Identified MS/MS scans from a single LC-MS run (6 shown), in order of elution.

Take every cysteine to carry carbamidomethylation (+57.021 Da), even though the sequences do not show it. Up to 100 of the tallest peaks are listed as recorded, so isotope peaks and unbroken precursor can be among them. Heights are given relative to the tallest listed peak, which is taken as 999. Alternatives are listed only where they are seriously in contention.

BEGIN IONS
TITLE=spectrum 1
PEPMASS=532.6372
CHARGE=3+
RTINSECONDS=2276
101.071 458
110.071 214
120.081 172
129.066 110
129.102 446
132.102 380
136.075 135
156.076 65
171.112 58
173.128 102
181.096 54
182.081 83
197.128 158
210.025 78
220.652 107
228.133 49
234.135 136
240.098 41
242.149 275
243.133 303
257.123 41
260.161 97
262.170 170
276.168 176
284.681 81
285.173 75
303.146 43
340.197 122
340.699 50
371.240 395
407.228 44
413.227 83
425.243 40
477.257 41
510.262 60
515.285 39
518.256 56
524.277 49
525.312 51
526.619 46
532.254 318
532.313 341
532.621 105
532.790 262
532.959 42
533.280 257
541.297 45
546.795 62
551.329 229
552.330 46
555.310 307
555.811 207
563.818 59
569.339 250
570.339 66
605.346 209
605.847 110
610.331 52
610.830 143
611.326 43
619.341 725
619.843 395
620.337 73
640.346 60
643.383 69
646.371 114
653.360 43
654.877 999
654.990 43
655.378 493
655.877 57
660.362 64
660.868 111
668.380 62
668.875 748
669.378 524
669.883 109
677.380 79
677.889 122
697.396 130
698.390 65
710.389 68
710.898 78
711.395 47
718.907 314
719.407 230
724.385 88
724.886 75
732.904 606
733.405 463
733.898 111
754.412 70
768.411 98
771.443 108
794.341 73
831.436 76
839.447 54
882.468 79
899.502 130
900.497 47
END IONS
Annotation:
| m/z | ion |
|---|---|
| 132.102 | y1 |
| 260.161 | y2 |
| 643.383 | y5 |
| 771.443 | y6 |
| 899.502 | y7 |
| 371.240 | b3 |
| 569.339 | b5 |
| 285.173 | b5 2+ |
| 697.396 | b6 |
| 413.227 | b7 2+ |
| 477.257 | b8 2+ |
| 555.310 | b9 2+ |
| 619.341 | b10 2+ |
| 668.875 | b11 2+ |
| 732.904 | b12 2+ |
| 242.149 | y2-H2O |
| 243.133 | y2-NH3 |
| 754.412 | y6-NH3 |
| 882.468 | y7-NH3 |
| 551.329 | b5-H2O |
| 276.168 | b5-H2O 2+ |
| 340.197 | b6-H2O 2+ |
| 546.795 | b9-NH3 2+ |
| 610.331 | b10-H2O 2+ |
| 610.830 | b10-NH3 2+ |
| 660.362 | b11-NH3 2+ |
| 724.385 | b12-NH3 2+ |
| 228.133 | QV internal |
| 257.123 | QQ internal |
| 101.071 | Imm-Q |
| 340.699 | b6-H2O 2+ isotope |
| 552.330 | b5-H2O isotope |
| 555.811 | b9 2+ isotope |
| 570.339 | b5 isotope |
| 611.326 | b10-NH3 2+ isotope |
| 619.843 | b10 2+ isotope |
| 669.378 | b11 2+ isotope |
| 669.883 | b11 2+ 2nd isotope |
| 724.886 | b12-NH3 2+ isotope |
| 733.405 | b12 2+ isotope |
Call: RITPTQQQRQVQL, probability 0.99
Intensity explained: 51%

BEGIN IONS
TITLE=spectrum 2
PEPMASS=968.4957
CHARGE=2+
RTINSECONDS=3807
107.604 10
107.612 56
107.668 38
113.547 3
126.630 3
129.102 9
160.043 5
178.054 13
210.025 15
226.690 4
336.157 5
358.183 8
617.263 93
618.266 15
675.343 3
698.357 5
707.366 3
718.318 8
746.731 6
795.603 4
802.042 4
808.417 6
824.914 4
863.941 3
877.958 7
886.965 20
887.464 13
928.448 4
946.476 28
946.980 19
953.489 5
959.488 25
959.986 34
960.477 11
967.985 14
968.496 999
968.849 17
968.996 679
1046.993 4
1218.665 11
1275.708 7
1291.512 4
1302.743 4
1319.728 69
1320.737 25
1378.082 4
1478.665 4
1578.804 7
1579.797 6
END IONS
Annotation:
| m/z | ion |
|---|---|
| 808.417 | y7 |
| 1218.665 | y11 |
| 1319.728 | y12 |
| 1578.804 | y15 |
| 358.183 | b3 |
| 617.263 | b6 |
| 718.318 | b7 |
| 928.448 | b9 |
| 877.958 | b17 2+ |
| 336.157 | y3-H2O |
| 698.357 | b13-NH3 2+ |
| 959.488 | prec-H2O 2+ |
| 959.986 | prec-NH3 2+ |
| 968.496 | prec 2+ |
| 618.266 | b6 isotope |
| 968.996 | prec 2+ isotope |
| 1320.737 | y12 isotope |
| 1579.797 | y15 isotope |
Call: SNRSGDTPITVRQLGTAY, probability 0.90
Intensity explained: 86%

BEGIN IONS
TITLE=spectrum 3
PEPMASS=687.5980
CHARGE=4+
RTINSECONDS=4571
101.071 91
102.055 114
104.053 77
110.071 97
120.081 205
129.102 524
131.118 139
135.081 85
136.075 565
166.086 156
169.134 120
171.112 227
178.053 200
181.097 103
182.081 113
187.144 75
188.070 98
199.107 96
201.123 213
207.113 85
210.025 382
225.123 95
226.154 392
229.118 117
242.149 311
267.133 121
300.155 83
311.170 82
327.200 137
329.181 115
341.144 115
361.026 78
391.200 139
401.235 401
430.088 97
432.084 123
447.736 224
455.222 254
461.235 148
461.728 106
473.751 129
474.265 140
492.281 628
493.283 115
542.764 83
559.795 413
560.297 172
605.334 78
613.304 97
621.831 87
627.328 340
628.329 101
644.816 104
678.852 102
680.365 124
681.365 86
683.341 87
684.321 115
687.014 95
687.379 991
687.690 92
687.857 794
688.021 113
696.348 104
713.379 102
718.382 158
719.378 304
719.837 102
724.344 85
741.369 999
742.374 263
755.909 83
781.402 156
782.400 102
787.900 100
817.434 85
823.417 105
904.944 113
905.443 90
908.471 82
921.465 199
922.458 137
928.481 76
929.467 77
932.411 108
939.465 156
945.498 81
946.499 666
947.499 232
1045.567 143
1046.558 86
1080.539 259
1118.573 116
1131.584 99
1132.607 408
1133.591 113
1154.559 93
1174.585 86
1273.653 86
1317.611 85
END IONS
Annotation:
| m/z | ion |
|---|---|
| 166.086 | y1 |
| 267.133 | y2 |
| 492.281 | y4 |
| 946.499 | y8 |
| 473.751 | y8 2+ |
| 1045.567 | y9 |
| 787.900 | y14 2+ |
| 823.417 | y15 2+ |
| 904.944 | y16 2+ |
| 401.235 | b3 |
| 201.123 | b3 2+ |
| 627.328 | b5 |
| 741.369 | b6 |
| 939.465 | b8 |
| 474.265 | y4-H2O |
| 718.382 | y6-NH3 |
| 928.481 | y8-H2O |
| 929.467 | y8-NH3 |
| 724.344 | b6-NH3 |
| 921.465 | b8-H2O |
| 461.235 | b8-H2O 2+ |
| 461.728 | b8-NH3 2+ |
| 542.764 | b9-H2O 2+ |
| 713.379 | a6 |
| 683.341 | prec-NH3 4+ |
| 171.112 | AV internal |
| 181.097 | PT-H2O internal |
| 199.107 | PT internal |
| 226.154 | PK internal |
| 229.118 | VE internal |
| 300.155 | AVE internal |
| 311.170 | VPN internal |
| 327.200 | PKT internal |
| 341.144 | PEN internal |
| 455.222 | PNKD internal |
| 102.055 | Imm-E |
| 104.053 | Imm-M |
| 120.081 | Imm-F |
| 136.075 | Imm-Y |
| 493.283 | y4 isotope |
| 628.329 | b5 isotope |
| 742.374 | b6 isotope |
| 905.443 | y16 2+ isotope |
| 947.499 | y8 isotope |
Call: RLMPENPTYAETAVEVPNKDPKTF, probability 0.99
Intensity explained: 49%

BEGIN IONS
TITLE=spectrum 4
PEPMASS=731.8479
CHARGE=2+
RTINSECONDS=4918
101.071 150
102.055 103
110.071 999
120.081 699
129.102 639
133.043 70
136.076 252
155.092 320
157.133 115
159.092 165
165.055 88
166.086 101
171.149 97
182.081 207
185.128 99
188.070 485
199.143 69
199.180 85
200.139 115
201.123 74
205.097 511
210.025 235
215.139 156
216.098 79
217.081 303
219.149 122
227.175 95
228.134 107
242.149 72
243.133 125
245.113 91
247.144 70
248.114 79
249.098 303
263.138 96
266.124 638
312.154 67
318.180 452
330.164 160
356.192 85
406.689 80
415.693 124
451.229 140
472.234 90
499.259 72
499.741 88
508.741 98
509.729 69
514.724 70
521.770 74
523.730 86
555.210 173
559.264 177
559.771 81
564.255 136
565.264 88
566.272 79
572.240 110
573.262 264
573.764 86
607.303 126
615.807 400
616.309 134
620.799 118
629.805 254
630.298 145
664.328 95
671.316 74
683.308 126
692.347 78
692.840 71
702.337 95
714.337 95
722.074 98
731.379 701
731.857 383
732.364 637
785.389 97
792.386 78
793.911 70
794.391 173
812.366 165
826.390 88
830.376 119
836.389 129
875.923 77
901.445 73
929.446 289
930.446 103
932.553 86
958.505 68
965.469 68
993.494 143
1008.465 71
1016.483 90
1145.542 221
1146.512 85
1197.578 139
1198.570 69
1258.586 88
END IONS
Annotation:
| m/z | ion |
|---|---|
| 205.097 | y1 |
| 318.180 | y2 |
| 1197.578 | y10 |
| 266.124 | b2 |
| 555.210 | b5 |
| 683.308 | b6 |
| 830.376 | b7 |
| 415.693 | b7 2+ |
| 929.446 | b8 |
| 1016.483 | b9 |
| 508.741 | b9 2+ |
| 573.262 | b10 2+ |
| 1258.586 | b11 |
| 629.805 | b11 2+ |
| 248.114 | b2-H2O |
| 249.098 | b2-NH3 |
| 812.366 | b7-H2O |
| 406.689 | b7-H2O 2+ |
| 499.741 | b9-H2O 2+ |
| 564.255 | b10-H2O 2+ |
| 620.799 | b11-H2O 2+ |
| 901.445 | a8 |
| 215.139 | EL-CO internal |
| 216.098 | QS internal |
| 217.081 | SE internal |
| 219.149 | FV-CO internal |
| 243.133 | EL internal |
| 247.144 | FV internal |
| 312.154 | SEL-H2O internal |
| 330.164 | SEL internal |
| 101.071 | Imm-Q |
| 102.055 | Imm-E |
| 110.071 | Imm-H |
| 120.081 | Imm-F |
| 159.092 | Imm-W |
| 573.764 | b10 2+ isotope |
| 930.446 | b8 isotope |
Call: HQSSDKFVSELW, probability 0.99
Intensity explained: 45%

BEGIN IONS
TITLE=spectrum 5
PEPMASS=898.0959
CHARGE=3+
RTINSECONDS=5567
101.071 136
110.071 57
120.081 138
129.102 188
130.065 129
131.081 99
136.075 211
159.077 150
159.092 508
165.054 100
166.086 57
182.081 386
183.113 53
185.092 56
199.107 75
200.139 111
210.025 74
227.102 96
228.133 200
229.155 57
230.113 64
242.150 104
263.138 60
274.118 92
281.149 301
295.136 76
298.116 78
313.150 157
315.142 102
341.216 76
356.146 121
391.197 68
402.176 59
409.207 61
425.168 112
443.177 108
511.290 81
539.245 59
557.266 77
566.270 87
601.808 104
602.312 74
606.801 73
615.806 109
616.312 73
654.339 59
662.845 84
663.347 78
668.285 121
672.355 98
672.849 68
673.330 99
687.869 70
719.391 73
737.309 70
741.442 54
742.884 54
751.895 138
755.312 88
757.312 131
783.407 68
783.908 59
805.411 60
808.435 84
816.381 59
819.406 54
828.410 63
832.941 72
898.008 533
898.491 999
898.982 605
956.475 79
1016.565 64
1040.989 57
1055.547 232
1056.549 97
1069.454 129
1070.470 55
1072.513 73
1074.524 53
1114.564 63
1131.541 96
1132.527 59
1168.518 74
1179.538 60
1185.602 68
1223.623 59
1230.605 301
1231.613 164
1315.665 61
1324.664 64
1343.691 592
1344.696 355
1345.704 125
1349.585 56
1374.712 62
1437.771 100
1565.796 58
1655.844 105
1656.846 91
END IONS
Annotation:
| m/z | ion |
|---|---|
| 182.081 | y1 |
| 281.149 | y2 |
| 409.207 | y3 |
| 1349.585 | y11 |
| 159.077 | b2 |
| 230.113 | b3 |
| 1074.524 | b12 |
| 1131.541 | b13 |
| 566.270 | b13 2+ |
| 1230.605 | b14 |
| 615.806 | b14 2+ |
| 1343.691 | b15 |
| 672.355 | b15 2+ |
| 1655.844 | b18 |
| 828.410 | b18 2+ |
| 263.138 | y2-H2O |
| 391.197 | y3-H2O |
| 557.266 | b13-H2O 2+ |
| 606.801 | b14-H2O 2+ |
| 819.406 | b18-H2O 2+ |
| 131.081 | a2 |
| 313.150 | PTN internal |
| 356.146 | PEE internal |
| 402.176 | SWQ internal |
| 443.177 | PEES internal |
| 539.245 | PTNPE internal |
| 668.285 | PTNPEE internal |
| 757.312 | PEESWQ internal |
| 101.071 | Imm-Q |
| 136.075 | Imm-Y |
| 159.092 | Imm-W |
| 616.312 | b14 2+ isotope |
| 1231.613 | b14 isotope |
| 1344.696 | b15 isotope |
| 1345.704 | b15 2nd isotope |
| 1656.846 | b18 isotope |
Call: SAAGGGTLDRSTGVLPTNPEESWQVY, probability 0.90
Intensity explained: 42%

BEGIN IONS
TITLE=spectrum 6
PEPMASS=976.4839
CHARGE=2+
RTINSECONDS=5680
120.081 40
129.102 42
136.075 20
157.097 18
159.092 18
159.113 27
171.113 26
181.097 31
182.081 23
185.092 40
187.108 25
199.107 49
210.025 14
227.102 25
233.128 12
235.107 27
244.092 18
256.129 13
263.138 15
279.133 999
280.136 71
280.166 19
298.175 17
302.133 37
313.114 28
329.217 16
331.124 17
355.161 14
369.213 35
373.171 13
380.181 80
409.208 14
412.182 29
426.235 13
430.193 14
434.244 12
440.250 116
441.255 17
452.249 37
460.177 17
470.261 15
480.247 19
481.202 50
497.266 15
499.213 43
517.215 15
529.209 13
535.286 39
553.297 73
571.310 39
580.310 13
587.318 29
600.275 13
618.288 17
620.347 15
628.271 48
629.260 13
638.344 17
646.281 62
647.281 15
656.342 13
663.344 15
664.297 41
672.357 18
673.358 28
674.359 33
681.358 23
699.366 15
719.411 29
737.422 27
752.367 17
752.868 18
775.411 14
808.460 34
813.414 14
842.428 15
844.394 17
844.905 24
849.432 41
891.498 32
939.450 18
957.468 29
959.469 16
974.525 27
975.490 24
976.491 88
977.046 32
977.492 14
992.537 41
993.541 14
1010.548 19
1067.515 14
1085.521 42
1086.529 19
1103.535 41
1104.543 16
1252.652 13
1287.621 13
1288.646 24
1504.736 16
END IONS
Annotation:
| m/z | ion |
|---|---|
| 182.081 | y1 |
| 279.133 | y2 |
| 380.181 | y3 |
| 849.432 | y8 |
| 187.108 | b2 |
| 302.133 | b3 |
| 373.171 | b4 |
| 430.193 | b5 |
| 664.297 | b7 |
| 1103.535 | b11 |
| 355.161 | b4-H2O |
| 412.182 | b5-H2O |
| 499.213 | b6-H2O |
| 646.281 | b7-H2O |
| 957.468 | b10-H2O |
| 1085.521 | b11-H2O |
| 159.113 | a2 |
| 171.113 | VA internal |
| 181.097 | PT-H2O internal |
| 199.107 | PT internal |
| 235.107 | SF internal |
| 244.092 | DAG internal |
| 280.166 | PTV-H2O internal |
| 298.175 | PTV internal |
| 331.124 | DAGS internal |
| 369.213 | PTVA internal |
| 426.235 | QPTV internal |
| 440.250 | PTLQ internal |
| 470.261 | PTVAT internal |
| 571.310 | PTVATT internal |
| 120.081 | Imm-F |
| 136.075 | Imm-Y |
| 280.136 | y2 isotope |
| 441.255 | PTLQ internal isotope |
| 647.281 | b7-H2O isotope |
| 1086.529 | b11-H2O isotope |
| 1104.543 | b11 isotope |
Call: SVDAGSFPTLQPTVATTPY, probability 0.99
Intensity explained: 60%

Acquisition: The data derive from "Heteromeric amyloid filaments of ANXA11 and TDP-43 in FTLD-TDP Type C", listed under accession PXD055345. Organism: Homo sapiens. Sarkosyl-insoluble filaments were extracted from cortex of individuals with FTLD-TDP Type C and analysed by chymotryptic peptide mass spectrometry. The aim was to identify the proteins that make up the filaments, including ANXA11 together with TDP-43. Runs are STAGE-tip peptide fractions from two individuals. Sample details: material: prefrontal cortex, sarkosyl-insoluble filament extract; clinical group: FTLD-TDP type C; extract: sarkosyl-insoluble, chymotrypsin digest; fraction: 4. The enzyme used for digestion was chymotrypsin. Mass spectrometer: Q Exactive Plus. Fragmentation method: HCD.